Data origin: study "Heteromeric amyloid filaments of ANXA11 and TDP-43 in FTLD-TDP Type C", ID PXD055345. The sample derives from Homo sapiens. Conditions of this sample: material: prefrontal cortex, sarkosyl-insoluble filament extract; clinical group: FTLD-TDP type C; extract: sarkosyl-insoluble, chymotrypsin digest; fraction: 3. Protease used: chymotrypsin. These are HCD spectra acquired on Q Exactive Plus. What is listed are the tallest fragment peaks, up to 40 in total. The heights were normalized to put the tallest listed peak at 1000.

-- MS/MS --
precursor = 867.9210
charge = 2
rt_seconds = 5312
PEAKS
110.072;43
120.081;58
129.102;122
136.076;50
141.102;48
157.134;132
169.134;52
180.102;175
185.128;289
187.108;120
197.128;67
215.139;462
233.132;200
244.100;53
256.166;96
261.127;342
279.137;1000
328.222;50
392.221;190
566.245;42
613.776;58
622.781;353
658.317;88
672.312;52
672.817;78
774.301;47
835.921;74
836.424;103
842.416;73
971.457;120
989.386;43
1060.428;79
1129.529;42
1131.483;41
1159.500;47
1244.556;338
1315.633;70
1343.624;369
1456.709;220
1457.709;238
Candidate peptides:
1. LAASQSFHEGTDVIM(ox)L	0.99
Modified residues: oxidation on M15 | Calculated monoisotopic mass: 1733.8294 Da | Error: -1.1 ppm | Cleavages seen: 8 of 15 | From protein: AP-3 complex subunit delta-1 (AP3D1, O14617) | Position in protein: 96-111 | Organism: Homo sapiens
Fragment matches:
immonium H	110.07
immonium F	120.08
a2	157.13
b2	185.13
y2-CH4SO	215.14
b3	256.17
y2-H2O	261.13
y2	279.14
y3-CH4SO	328.22
y3	392.22
b12-H2O++	613.78
b12++	622.78
b13++	672.31
b13++ iso1	672.82
precursor-CH4SO++	835.92
precursor-CH4SO++ iso1	836.42
b8	842.42
b9	971.46
b11	1129.53
b12	1244.56
a13	1315.63
b13	1343.62
b14	1456.71
b14 iso1	1457.71